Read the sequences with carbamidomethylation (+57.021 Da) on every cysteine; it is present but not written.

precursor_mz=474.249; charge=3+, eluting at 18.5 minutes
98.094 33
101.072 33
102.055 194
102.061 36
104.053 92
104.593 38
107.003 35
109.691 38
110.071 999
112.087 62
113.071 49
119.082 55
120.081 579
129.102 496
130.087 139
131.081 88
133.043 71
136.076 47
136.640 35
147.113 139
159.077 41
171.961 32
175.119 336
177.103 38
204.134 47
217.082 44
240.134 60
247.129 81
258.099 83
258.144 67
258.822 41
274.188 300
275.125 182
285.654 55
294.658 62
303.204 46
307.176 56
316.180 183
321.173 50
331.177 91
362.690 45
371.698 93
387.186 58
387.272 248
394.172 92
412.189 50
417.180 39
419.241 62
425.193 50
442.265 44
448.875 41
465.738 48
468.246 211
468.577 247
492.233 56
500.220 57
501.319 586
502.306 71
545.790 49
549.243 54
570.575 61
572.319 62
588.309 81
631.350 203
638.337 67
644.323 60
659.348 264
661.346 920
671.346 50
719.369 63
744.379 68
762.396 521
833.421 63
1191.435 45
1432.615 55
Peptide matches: {"RKSESATCNLVR": "99%"}
PTMs: only the fixed ones; Elemental formula: C56H101N21O20S; Monoisotopic mass: 1419.7252 Da; Explained intensity: 50%; Bonds covered: 7 of 11; Protein match: Ski-like protein (SKIL, P12757); Protein's organism: Homo sapiens; Measured neutral mass: 1419.725 Da
Peak annotations:
661.346: y5
501.319: y4
762.396: y6
175.119: y1
274.188: y2
659.348: b6
387.272: y3
468.577: precursor-NH3+++
468.246: precursor-H2O+++
631.350: a6
102.055: imm(E)
371.698: b7-H2O++
331.177: y5++
131.081: int. SA-CO
588.309: b5
133.043: imm(C(cam))
744.379: y6-H2O
833.421: y7
112.087: imm(R-NH3)
294.658: b5++
644.323: y5-NH3
285.654: b5-H2O++
321.173: b6-H2O++
217.082: int. SE
159.077: int. SA

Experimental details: Species sampled: Homo sapiens. Conditions of this sample: strain: U2OS; treatment: hydroxyurea; time: 2 h; extract: His10-SUMO-2 conjugate purification (denaturing). Digested with trypsin. Precursors were fragmented using HCD.